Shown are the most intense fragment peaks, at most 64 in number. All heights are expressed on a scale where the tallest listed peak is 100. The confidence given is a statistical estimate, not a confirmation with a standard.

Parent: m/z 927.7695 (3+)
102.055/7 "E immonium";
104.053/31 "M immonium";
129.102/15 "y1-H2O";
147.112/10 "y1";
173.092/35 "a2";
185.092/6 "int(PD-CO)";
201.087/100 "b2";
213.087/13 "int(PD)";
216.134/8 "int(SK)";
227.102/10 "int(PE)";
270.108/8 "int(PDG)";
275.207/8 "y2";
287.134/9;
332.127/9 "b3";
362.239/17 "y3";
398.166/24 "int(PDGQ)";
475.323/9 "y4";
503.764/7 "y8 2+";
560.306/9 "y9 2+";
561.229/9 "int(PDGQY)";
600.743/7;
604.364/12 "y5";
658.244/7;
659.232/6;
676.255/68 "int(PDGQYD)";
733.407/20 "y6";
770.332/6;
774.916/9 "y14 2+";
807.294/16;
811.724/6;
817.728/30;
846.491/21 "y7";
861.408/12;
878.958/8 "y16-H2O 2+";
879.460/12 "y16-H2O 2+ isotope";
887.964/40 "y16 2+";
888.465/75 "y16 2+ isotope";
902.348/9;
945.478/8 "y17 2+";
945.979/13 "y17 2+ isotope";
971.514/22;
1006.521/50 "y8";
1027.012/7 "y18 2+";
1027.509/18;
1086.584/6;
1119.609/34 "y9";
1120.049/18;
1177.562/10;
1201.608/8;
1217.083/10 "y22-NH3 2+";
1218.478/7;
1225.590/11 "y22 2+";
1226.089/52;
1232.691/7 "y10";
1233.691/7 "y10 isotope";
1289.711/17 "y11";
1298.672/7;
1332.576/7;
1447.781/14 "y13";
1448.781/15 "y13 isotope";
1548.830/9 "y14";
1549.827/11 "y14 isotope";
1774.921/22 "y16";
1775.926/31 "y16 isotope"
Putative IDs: {"AEMPDGQYDPETGTGLLC[Carbamidomethyl]IEELSKK": "99%"}
Molecular formula: C118H189N29O44S2
Share of listed intensity explained: 77%
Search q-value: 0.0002
Protein match: Myomesin-3 (MYOM3, Q5VTT5)
Position in protein: 1158-1182

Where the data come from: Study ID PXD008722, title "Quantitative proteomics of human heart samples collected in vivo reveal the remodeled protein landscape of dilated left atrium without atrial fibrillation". The sample comes from Homo sapiens. Protein digestion was performed with trypsin. Spectra from Q Exactive, fragmentation method HCD.